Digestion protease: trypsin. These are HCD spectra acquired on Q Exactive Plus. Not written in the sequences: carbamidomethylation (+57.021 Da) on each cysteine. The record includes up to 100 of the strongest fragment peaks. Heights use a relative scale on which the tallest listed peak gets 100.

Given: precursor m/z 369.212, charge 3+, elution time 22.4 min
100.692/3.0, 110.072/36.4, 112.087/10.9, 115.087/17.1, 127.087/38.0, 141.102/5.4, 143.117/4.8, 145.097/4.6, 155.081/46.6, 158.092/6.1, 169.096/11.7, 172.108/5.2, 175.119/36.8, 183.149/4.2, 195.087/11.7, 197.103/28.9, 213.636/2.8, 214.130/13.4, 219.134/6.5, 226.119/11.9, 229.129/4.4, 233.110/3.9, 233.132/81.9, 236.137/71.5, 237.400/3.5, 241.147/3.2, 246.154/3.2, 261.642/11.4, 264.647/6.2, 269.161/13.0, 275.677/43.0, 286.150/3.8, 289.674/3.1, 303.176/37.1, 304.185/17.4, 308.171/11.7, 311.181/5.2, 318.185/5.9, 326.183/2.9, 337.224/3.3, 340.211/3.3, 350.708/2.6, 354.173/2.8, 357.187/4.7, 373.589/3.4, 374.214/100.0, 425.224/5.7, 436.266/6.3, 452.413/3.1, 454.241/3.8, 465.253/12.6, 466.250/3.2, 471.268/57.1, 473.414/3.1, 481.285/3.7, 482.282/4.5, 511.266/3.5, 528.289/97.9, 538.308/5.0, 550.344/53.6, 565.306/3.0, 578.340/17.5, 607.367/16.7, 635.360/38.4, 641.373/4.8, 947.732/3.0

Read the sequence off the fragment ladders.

Since the precursor at m/z 369.212 has charge 3+, its neutral mass is 1104.614 Da.

y series, C-terminal end first, starting from the mass of water plus a proton (19.018):
y1 175.119: +156.101 = R
y2 246.154: +71.035 = A
y3 303.176: +57.022 = G
y4 374.214: +71.038 = A
y5 471.268: +97.054 = P
y6 528.289: +57.021 = G
y7 641.373: +113.084 = L/I
MH+ exceeds the last y ion by 464.25, corresponding to unidentified residues

For the b series, read from the N-terminus and start from a proton (1.007):
b2 214.130: +213.123 = possibly G + R, or N + V (order not shown)
b3 311.181: +97.051 = P
b5 465.253: +154.072 = possibly G + P (order not shown)
b6 578.340: +113.087 = L/I
b7 635.360: +57.020 = G

The steps fix [gap 213.123]P[gap 154.072]LGPAGAR, where a mass stands for residues that they leave open. Any L could be I.

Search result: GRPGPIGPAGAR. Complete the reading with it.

213.123: GR, 213.123 by calculation
154.072: GP, 154.074 by calculation
The peptide's calculated mass is 1104.615 Da.

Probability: 99%
Fragment annotation:
ion	m/z
imm. R-NH3	112.09
internal-PG-CO	127.09
internal-PA-CO	141.10
internal-PG	155.08
y1-NH3	158.09
internal-PA	169.10
y1	175.12
b2-NH3	197.10
b2	214.13
internal-GPA	226.12
y2-NH3	229.13
b5^2+	233.13
y5^2+	236.14
y2	246.15
y6^2+	264.65
y3-NH3	286.15
b6^2+	289.67
y3	303.18
b3	311.18
b7^2+	318.19
y4-NH3	357.19
y4	374.21
y5-NH3	454.24
b5	465.25
y5	471.27
y6-NH3	511.27
y6	528.29
a6	550.34
b6	578.34
a7	607.37
b7	635.36
y7	641.37